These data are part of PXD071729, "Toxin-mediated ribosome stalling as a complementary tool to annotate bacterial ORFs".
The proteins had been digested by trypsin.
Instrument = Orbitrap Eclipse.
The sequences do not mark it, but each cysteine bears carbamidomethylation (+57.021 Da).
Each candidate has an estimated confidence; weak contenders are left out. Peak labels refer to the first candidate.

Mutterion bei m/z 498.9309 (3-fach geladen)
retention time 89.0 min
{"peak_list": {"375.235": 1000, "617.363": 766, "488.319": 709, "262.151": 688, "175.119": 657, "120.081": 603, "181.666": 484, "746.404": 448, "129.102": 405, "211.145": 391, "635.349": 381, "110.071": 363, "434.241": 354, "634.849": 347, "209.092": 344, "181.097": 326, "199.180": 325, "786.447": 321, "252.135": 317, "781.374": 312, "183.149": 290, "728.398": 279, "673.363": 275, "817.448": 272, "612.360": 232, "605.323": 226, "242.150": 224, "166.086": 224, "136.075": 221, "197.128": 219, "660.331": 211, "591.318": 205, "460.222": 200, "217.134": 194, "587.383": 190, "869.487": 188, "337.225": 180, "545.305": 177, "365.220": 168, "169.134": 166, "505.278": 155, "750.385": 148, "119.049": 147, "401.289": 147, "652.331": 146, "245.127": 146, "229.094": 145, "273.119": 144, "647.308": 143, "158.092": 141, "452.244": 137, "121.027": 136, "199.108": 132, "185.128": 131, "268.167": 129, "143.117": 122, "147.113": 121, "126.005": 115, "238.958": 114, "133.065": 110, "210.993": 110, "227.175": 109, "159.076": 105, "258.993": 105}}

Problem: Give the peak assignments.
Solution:
175.12: y1 +R
262.15: y2 +S
375.24: y3 +L
488.32: y4 +L
617.36: y5 +E
746.40: y6 +E
817.45: y7 +A
634.85: y12++
591.32: b6
158.09: y1-NH3
245.13: y2-NH3
728.40: y6-H2O
209.09: b2-H2O
460.22: b5-H2O
660.33: b7-H2O
199.11: a2
252.14: internal-PPG
268.17: internal-PGL
365.22: internal-PPGL
635.35: y12++ M+1

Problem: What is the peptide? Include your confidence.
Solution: EPPPGLSAEELLSR [high]

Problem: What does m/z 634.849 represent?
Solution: mz=634.849; ion=y12++; description=the last 12 residues (PPGLSAEELLSR), charge 2+

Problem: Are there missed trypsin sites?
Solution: It has none.

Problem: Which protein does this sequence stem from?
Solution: ESX-5 secretion system protein EccC5 (eccC5, P9WNA5), residues 1261 to 1274.